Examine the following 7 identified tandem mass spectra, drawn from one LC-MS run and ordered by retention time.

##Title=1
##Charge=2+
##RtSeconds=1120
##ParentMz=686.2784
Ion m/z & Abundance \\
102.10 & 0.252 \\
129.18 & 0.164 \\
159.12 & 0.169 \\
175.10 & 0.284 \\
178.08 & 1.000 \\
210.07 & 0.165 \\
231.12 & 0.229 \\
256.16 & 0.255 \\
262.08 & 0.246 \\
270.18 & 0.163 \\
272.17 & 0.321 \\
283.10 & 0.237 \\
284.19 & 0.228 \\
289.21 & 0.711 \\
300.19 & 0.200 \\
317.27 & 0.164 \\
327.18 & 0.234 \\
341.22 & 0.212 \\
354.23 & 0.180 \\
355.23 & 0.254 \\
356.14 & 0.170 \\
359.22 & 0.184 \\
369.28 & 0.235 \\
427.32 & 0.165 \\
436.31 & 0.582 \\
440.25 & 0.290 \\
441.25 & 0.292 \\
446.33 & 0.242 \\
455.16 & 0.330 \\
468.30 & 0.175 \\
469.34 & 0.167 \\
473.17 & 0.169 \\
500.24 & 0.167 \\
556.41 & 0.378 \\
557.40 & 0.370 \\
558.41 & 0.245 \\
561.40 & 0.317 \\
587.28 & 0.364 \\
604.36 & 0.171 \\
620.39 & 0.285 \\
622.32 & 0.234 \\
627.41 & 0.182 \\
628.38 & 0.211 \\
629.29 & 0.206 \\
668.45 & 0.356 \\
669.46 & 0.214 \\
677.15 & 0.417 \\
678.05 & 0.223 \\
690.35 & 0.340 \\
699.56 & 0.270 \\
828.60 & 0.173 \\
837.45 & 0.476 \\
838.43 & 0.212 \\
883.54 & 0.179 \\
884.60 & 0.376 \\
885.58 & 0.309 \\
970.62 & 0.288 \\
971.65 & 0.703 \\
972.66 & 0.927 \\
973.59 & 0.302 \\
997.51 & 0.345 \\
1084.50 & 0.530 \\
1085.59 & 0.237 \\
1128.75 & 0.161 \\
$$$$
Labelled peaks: 175.10 -> y1 +R; 272.17 -> y2 +P; 359.22 -> y3 +S; 446.33 -> y4 +S; 561.40 -> y5 +D; 690.35 -> y6 +E; 837.45 -> y7 +F; 997.51 -> y8 +C[Carbamidomethyl]; 1084.50 -> y9 +S; 159.12 -> b2 +AS; 341.22 -> y3-18; 270.18 -> b3-18; 677.15 -> parent-18^2; 838.43 -> y7+i; 1085.59 -> y9+i
Interpretation: ASESC[Carbamidomethyl]FEDSSPR
Estimated confidence: high
Species: Toxoplasma gondii

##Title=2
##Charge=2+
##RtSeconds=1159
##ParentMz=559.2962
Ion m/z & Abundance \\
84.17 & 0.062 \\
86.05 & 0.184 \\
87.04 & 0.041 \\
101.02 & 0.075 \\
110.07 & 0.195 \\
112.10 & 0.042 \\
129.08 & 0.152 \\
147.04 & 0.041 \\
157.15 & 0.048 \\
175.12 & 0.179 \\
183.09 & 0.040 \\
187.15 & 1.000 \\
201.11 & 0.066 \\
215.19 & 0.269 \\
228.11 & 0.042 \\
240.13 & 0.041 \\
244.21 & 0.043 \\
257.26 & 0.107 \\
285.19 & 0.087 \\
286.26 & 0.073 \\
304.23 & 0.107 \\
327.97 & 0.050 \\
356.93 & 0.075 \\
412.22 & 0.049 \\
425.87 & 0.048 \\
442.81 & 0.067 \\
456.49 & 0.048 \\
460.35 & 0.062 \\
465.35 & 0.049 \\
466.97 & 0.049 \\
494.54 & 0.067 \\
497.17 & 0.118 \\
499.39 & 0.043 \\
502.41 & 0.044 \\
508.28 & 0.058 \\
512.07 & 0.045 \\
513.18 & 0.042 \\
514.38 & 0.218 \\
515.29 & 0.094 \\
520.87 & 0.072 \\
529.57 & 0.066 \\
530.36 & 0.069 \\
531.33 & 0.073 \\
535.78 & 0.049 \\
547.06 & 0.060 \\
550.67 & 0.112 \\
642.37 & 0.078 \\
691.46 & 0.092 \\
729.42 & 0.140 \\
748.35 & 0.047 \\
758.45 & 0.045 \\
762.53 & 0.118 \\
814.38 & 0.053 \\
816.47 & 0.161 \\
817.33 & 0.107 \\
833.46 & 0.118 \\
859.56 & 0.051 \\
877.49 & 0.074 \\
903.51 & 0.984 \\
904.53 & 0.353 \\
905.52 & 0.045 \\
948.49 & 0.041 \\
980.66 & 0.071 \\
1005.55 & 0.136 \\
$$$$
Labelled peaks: 175.12 -> y1 +R; 304.23 -> y2 +E; 514.38 -> y4 +PL; 642.37 -> y5 +Q; 729.42 -> y6 +S; 816.47 -> y7 +S; 903.51 -> y8 +S; 215.19 -> b2 +TL; 814.38 -> b8; 157.15 -> y1-18; 285.19 -> b3-17; 187.15 -> a2; 550.67 -> parent-18^2; 86.05 -> imm. L/I; 515.29 -> y4+i; 817.33 -> y7+i; 904.53 -> y8+i
Interpretation: TLSSSQPLER
Estimated confidence: high
Species: Toxoplasma gondii

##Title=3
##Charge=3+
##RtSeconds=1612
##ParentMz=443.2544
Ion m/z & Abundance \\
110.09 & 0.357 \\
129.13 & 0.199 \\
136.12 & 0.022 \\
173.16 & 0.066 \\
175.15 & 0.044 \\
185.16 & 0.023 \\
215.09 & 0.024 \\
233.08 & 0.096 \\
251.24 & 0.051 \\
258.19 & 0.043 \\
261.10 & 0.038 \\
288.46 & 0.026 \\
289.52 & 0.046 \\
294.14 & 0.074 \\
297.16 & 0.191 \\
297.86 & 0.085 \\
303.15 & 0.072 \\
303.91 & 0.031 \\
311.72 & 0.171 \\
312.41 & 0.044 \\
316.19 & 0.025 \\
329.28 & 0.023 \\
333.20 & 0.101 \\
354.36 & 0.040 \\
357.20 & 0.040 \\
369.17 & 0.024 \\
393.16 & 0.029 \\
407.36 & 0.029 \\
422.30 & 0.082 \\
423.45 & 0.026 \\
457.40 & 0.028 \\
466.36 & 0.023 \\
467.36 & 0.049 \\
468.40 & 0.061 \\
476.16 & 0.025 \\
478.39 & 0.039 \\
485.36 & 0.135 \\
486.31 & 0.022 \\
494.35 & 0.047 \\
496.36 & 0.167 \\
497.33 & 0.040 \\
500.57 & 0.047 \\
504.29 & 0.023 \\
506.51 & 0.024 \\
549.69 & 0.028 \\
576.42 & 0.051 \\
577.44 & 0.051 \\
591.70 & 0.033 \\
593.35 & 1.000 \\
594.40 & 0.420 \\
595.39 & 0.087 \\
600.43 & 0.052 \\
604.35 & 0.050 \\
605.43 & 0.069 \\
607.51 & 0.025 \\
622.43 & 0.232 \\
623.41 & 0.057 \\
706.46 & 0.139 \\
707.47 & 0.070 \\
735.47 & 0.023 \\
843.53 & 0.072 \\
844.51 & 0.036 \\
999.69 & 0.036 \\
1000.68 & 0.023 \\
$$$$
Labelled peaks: 175.15 -> y1 +R; 333.20 -> y3 +TG; 496.36 -> y4 +Y; 593.35 -> y5 +P; 297.16 -> y5^2; 706.46 -> y6 +L; 843.53 -> y7 +H; 422.30 -> y7^2; 999.69 -> y9 +GV; 600.43 -> y11^2 +TV; 329.28 -> b3 +KTV; 485.36 -> b5 +GV; 622.43 -> b6 +H; 311.72 -> b6^2; 735.47 -> b7 +L; 316.19 -> y3-17; 478.39 -> y4-18; 467.36 -> b5-18; 605.43 -> b6-17; 110.09 -> imm. H; 136.12 -> imm. Y; 486.31 -> b5+i; 497.33 -> y4+i; 594.40 -> y5+i; 623.41 -> b6+i; 707.47 -> y6+i; 844.51 -> y7+i; 1000.68 -> y9+i
Interpretation: KTVGVHLPYTGR
Estimated confidence: high
Species: Toxoplasma gondii

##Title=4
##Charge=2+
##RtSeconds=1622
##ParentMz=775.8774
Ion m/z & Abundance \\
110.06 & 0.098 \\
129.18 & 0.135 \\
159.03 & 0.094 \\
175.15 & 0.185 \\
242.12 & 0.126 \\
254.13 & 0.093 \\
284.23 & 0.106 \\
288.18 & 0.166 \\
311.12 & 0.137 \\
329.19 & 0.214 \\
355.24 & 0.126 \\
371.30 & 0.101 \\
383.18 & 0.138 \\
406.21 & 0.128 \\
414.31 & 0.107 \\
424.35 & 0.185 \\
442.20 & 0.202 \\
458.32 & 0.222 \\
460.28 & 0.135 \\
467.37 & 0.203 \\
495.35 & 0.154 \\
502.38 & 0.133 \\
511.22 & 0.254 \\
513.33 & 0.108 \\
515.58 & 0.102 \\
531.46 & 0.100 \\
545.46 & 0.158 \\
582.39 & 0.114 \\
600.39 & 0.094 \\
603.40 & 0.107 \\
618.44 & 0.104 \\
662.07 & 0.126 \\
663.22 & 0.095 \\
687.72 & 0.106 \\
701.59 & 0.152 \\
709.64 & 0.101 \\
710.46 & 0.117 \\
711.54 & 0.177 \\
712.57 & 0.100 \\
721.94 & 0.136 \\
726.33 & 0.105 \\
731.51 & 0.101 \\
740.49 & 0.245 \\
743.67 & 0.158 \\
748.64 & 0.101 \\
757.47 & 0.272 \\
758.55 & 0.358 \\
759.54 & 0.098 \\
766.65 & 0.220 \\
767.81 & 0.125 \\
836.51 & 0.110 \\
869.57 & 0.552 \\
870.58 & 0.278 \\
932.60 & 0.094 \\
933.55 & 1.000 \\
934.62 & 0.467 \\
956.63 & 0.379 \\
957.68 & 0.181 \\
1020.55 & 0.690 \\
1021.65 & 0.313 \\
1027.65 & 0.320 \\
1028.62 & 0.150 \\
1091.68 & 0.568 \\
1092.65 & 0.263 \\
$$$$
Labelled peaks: 175.15 -> y1 +R; 458.32 -> y4 +PVS; 545.46 -> y5 +S; 836.51 -> y8 +GM[Oxidation]S; 933.55 -> y9 +P; 467.37 -> y9^2; 1020.55 -> y10 +S; 1091.68 -> y11 +A; 740.49 -> y15^2; 159.03 -> b2 +AS; 460.28 -> b5 +TSL; 531.46 -> b6 +A; 618.44 -> b7 +S; 242.12 -> b3-18; 329.19 -> b4-18; 442.20 -> b5-18; 513.33 -> b6-18; 600.39 -> b7-18; 934.62 -> y9+i; 1021.65 -> y10+i; 1092.65 -> y11+i
Interpretation: ASTSLASPGM[Oxidation]SSPVSR
Estimated confidence: high
Species: Toxoplasma gondii

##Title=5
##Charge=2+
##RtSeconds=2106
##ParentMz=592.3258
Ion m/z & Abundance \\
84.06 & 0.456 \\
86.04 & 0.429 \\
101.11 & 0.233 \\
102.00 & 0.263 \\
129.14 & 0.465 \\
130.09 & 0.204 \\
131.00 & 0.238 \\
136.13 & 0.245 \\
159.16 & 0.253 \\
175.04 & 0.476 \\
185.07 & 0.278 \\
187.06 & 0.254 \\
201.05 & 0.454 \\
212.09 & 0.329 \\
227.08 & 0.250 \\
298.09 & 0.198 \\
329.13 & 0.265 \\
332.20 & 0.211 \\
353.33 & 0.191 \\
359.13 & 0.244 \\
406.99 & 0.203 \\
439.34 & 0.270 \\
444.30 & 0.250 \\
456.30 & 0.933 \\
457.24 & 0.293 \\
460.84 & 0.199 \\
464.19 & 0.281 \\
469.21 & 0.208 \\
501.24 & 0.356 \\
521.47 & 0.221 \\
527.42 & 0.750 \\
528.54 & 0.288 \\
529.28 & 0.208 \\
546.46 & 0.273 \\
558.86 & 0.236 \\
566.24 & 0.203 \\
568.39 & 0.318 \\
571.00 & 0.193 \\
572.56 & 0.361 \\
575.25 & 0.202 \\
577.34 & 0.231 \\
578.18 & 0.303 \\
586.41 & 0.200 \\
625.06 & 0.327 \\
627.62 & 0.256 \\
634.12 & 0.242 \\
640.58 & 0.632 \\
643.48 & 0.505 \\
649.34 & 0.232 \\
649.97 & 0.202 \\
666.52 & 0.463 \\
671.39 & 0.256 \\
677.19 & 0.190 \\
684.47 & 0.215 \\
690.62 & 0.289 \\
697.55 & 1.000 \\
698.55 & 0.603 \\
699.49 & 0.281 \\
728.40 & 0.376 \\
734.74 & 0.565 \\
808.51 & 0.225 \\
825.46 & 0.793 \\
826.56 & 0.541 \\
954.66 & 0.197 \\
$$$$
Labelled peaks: 175.04 -> y1 +R; 456.30 -> y4 +PAL; 527.42 -> y5 +A; 640.58 -> y6 +L; 697.55 -> y7 +G; 954.66 -> y9 +EQ; 159.16 -> b2 +AS; 728.40 -> b8; 439.34 -> y4-17; 212.09 -> b3-18; 469.21 -> b5-18; 131.00 -> a2; 359.13 -> b4 or y3; 808.51 -> b9-17 or y8-17; 825.46 -> y8 or b9; 86.04 -> imm. L/I; 457.24 -> y4+i; 528.54 -> y5+i
Interpretation: ASAEQGLAPALR
Estimated confidence: high
Species: Toxoplasma gondii

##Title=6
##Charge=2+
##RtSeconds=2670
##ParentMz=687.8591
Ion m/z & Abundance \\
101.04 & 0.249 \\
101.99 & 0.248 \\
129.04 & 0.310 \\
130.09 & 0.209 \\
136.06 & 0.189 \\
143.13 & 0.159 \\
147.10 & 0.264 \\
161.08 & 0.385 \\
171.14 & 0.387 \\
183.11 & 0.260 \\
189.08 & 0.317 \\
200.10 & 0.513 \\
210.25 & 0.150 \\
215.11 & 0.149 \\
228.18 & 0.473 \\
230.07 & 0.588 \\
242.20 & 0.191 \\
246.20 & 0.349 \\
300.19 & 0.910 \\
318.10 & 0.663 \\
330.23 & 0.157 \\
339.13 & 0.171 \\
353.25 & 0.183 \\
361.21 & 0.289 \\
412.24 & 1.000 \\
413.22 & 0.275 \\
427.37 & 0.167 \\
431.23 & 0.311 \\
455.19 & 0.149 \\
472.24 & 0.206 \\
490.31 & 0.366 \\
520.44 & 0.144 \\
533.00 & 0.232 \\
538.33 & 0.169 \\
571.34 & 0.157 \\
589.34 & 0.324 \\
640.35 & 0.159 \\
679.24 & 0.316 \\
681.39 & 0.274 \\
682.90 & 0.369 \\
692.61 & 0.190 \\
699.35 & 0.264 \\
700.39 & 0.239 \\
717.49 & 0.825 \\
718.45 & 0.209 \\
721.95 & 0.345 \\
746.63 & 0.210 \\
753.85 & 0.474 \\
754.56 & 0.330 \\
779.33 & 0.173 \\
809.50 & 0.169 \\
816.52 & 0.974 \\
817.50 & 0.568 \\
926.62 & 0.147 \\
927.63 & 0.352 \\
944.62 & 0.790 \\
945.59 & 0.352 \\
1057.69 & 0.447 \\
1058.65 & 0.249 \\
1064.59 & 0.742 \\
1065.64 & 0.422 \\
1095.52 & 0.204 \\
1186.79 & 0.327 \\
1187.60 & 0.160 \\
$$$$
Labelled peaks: 147.10 -> y1 +K; 246.20 -> y2 +V; 361.21 -> y3 +D; 490.31 -> y4 +E; 589.34 -> y5 +V; 717.49 -> y6 +Q; 816.52 -> y7 +V; 944.62 -> y8 +Q; 1057.69 -> y9 +L; 1186.79 -> y10 +E; 189.08 -> b2 +TS; 318.10 -> b3 +E; 431.23 -> b4 +L; 228.18 -> y2-18; 571.34 -> y5-18; 699.35 -> y6-18; 926.62 -> y8-18; 520.44 -> y9-18^2; 171.14 -> b2-18; 300.19 -> b3-18; 640.35 -> b6-18; 161.08 -> a2; 679.24 -> parent-18^2; 718.45 -> y6+i; 817.50 -> y7+i; 945.59 -> y8+i; 1058.65 -> y9+i; 1187.60 -> y10+i
Interpretation: TSELQVQVEDVK
Estimated confidence: high
Species: Toxoplasma gondii

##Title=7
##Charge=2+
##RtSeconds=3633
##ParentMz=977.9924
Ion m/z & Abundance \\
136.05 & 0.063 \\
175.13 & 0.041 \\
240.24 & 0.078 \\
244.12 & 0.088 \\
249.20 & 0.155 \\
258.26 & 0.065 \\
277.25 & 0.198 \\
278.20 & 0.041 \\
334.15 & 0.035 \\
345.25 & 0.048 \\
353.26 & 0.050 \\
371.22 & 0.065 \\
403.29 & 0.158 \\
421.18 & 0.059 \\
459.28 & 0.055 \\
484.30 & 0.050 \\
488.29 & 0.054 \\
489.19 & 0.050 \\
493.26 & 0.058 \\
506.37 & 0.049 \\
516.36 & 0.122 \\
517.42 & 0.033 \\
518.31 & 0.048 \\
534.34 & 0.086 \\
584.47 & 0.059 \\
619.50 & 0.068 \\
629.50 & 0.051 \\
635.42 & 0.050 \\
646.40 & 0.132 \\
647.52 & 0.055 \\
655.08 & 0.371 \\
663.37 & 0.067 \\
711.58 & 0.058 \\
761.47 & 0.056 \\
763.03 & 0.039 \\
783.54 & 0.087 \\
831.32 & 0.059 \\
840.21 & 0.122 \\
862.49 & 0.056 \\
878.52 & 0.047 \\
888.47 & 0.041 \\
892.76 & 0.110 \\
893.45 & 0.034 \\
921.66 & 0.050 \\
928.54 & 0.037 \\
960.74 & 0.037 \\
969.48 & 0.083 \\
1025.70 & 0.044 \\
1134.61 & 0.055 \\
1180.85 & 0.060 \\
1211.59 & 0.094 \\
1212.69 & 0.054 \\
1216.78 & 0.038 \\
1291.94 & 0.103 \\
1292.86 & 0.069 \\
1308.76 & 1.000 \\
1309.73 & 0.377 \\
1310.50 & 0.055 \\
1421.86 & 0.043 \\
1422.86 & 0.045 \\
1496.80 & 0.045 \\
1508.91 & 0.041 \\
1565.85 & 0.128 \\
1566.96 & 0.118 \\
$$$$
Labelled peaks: 175.13 -> y1 +R; 403.29 -> y3 +VE; 518.31 -> y4 +D; 646.40 -> y5 +K; 761.47 -> y6 +D; 862.49 -> y7 +T; 1025.70 -> y8 +Y; 1211.59 -> y10 +GE; 1308.76 -> y11 +P; 655.08 -> y11^2; 1421.86 -> y12 +L; 711.58 -> y12^2; 1508.91 -> y13 +S; 1565.85 -> y14 +G; 840.21 -> y15^2 +I; 921.66 -> y16^2 +Y; 277.25 -> b2 +IY; 534.34 -> b5 +IGS; 516.36 -> b5-18; 249.20 -> a2; 506.37 -> a5; 619.50 -> a6; 783.54 -> b8-18 or y14^2; 136.05 -> imm. Y; 517.42 -> b5-18+i; 1212.69 -> y10+i; 1422.86 -> y12+i; 1566.96 -> y14+i
Interpretation: IYIGSLPGEYTDKDVER
Estimated confidence: high
Species: Toxoplasma gondii

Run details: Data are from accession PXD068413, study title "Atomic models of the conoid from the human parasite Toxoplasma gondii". Derived from Toxoplasma gondii. Digestion enzyme: trypsin. The spectra were recorded on Orbitrap Eclipse. The fragment scans are low resolution (about ±0.5 m/z).